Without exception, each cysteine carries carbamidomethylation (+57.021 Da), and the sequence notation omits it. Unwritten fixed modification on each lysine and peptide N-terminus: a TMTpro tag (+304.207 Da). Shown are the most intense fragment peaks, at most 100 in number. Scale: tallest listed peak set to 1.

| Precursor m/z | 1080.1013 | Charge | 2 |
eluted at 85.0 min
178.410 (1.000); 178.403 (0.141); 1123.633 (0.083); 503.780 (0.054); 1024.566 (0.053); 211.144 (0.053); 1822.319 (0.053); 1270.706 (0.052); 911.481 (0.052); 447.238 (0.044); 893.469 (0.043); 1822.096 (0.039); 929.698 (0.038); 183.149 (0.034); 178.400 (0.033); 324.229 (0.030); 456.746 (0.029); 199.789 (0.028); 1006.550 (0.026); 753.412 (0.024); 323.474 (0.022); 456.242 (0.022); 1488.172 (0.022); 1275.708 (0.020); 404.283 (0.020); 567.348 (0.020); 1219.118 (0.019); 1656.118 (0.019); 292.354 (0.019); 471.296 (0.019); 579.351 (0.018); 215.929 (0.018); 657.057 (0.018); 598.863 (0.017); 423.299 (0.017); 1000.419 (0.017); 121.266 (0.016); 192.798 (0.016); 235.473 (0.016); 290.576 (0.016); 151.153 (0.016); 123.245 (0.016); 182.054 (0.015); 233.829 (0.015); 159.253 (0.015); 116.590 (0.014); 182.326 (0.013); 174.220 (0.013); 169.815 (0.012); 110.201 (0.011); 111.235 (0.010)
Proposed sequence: VYADASLVFPLLVAETF 90%
Modifications: only the fixed ones | Formula: C98[13C]7H160N18[15N]2O28 | Theoretical neutral mass: 2158.1886 Da | Error: -0.3 ppm | Matched intensity: 15% | Backbone bonds with an ion: 7 of 16 | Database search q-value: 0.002 | Species: Homo sapiens | Precursor neutral mass: 2158.188 Da
Fragment annotation: 404.283: b1 +V, 567.348: b2 +Y, 753.412: b4 +AD, 911.481: b6 +AS, 1024.566: b7 +L, 1123.633: b8 +V, 1270.706: b9 +F, 893.469: b6-H2O, 1006.550: b7-H2O

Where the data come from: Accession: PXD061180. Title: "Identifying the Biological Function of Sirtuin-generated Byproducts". Source species: Homo sapiens. The sample: strain: HCT116; material: cell lysate; extract: soluble fraction after 48-58 °C heat gradient; multiplexed treatments: water control, O-acetyl-ADP-ribose, ADP-ribose, nicotinamide, NAD, AMP (1 mM each). The sample was digested using trypsin. Peptides were fragmented with HCD and the spectra were recorded on Orbitrap Fusion Lumos.